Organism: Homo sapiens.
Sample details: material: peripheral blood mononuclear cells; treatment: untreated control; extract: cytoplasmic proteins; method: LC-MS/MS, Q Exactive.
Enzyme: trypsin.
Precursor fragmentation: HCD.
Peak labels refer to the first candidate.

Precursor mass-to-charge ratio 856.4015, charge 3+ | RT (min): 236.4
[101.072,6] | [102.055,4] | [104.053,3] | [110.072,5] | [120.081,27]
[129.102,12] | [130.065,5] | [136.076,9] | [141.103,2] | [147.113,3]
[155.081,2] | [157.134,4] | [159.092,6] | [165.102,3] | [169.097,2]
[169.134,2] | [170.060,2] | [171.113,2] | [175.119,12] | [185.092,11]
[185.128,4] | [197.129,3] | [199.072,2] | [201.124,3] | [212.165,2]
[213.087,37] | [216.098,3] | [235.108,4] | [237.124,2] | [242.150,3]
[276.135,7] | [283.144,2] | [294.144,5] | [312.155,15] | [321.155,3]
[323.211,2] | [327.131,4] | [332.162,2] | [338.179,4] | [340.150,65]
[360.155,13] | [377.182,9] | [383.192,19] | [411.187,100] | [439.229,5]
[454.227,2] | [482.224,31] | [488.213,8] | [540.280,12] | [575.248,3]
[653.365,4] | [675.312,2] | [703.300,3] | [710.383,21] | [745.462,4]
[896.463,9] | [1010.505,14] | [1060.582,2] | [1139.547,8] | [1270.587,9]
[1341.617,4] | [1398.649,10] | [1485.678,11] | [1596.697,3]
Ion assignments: 101.072 [imm(Q)], 102.055 [imm(E)], 104.053 [imm(M)], 120.081 [imm(F)], 136.076 [imm(Y)], 157.134 [int. LA-CO], 159.092 [imm(W)], 171.113 [int. GL], 175.119 [y1], 185.092 [int. PD-CO], 185.128 [int. LA], 199.072 [a2], 213.087 [int. PD], 216.098 [int. QS], 276.135 [int. FQ], 312.155 [a3], 321.155 [y2-NH3], 338.179 [y2], 340.150 [b3], 360.155 [int. PDF], 383.192 [a4], 411.187 [b4], 439.229 [y3], 454.227 [a5], 482.224 [b5], 488.213 [int. PDFQ], 540.280 [y4], 575.248 [int. PDFQS], 653.365 [y5], 710.383 [y6], 896.463 [y7], 1010.505 [y8], 1139.547 [y9], 1270.587 [y10], 1341.617 [y11], 1398.649 [y12], 1485.678 [y13], 1596.697 [y14-NH3]
Candidate: [Gln->pyro-Glu]-QDLAAIPDFQSGAMENWGLTTYR
ID confidence: 99%
Calculated monoisotopic mass: 2566.1798 Da
Error: +1.1 ppm
Intensity explained: 85%
Species: Homo sapiens
Precursor neutral mass: 2566.183 Da
Order taken from the database: Q1-L3, I6-Q10